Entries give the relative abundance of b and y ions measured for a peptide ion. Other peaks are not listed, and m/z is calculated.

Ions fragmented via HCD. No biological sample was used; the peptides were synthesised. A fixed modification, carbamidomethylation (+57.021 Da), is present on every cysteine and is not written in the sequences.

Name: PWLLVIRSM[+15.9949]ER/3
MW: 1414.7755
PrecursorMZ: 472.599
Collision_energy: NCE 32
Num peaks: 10
175.1190 22 y1
284.1393 40 b2
304.1616 1 y2
397.2234 7 b3
404.2107 3 y6 2+
453.7449 9 y7 2+
510.2870 32 y8 2+
538.2290 3 y4
566.8290 100 y9 2+
659.8687 91 y10 2+

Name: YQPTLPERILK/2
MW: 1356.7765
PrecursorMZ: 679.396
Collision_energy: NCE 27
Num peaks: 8
147.1128 4 y1
292.1292 43 b2
533.8346 100 y9 2+
603.3137 4 b5
755.4774 23 y6
868.5615 6 y7
969.6091 4 y8
1066.6619 89 y9

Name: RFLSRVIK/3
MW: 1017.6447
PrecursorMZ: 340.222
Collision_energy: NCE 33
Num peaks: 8
147.1128 26 y1
260.1969 9 y2
304.1768 16 b2
330.7007 100 b5 2+
380.2348 14 b6 2+
417.2609 8 b3
436.7769 6 b7 2+
504.2929 12 b4

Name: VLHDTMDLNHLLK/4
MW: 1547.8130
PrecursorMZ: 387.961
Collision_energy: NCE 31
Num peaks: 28
147.1128 100 y1
175.6130 3 b3 2+
213.1598 4 b2
233.1264 9 b4 2+
255.6736 17 y4 2+
260.1969 41 y2
283.6503 3 b5 2+
312.6950 20 y5 2+
349.1705 4 b6 2+
350.2187 26 b3
369.2371 28 y6 2+
373.2809 40 y3
426.7505 31 y7 2+
446.2274 45 y11 3+
465.2456 26 b4
483.9221 7 y12 3+
492.2708 13 y8 2+
510.3398 42 y4
542.7946 6 y9 2+
566.2933 37 b5
600.3081 8 y10 2+
624.3828 70 y5
668.8375 6 y11 2+
737.4669 23 y6
812.3607 10 b7
852.4938 41 y7
925.4448 3 b8
983.5342 14 y8

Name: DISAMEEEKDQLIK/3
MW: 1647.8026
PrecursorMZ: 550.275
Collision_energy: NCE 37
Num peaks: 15
147.1128 100 y1
229.1183 50 b2
260.1969 56 y2
373.2809 12 y3
501.3395 25 y4
566.2982 19 y9 2+
616.3665 38 y5
631.8185 44 y10 2+
667.3370 19 y11 2+
710.8530 38 y12 2+
744.4614 31 y6
873.5040 38 y7
1002.5466 44 y8
1131.5892 38 y9
1262.6296 19 y10

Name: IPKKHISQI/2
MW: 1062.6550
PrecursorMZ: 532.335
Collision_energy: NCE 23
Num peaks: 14
211.1441 5 b2
260.1605 4 y2
339.2391 4 b3
347.1925 6 y3
427.2664 19 y7 2+
466.7874 34 b8 2+
475.7927 100 y8 2+
597.3355 7 y5
604.3929 2 b5
717.4770 10 b6
725.4304 6 y6
804.5090 6 b7
853.5254 10 y7
950.5782 9 y8

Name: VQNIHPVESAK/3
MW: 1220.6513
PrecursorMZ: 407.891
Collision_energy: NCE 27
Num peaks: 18
147.1128 13 y1
218.1499 4 y2
228.1343 24 b2
296.6637 3 b5 2+
305.1819 13 y3
315.6765 25 y6 2+
342.1772 7 b3
384.2060 37 y7 2+
434.2245 10 y4
440.7480 6 y8 2+
455.2613 3 b4
497.7694 52 y9 2+
533.2930 10 y5
561.7988 33 y10 2+
592.3202 3 b5
630.3457 100 y6
767.4046 24 y7
880.4887 4 y8

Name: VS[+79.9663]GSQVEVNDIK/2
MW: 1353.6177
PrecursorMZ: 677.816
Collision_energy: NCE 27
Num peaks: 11
147.1128 25 y1
260.1969 42 y2
267.0740 7 b2
375.2238 9 y3
489.2667 33 y4
588.3351 33 y5
717.3777 100 y6
816.4462 72 y7
944.5048 17 y8
1088.5582 19 y10
1255.5566 9 y11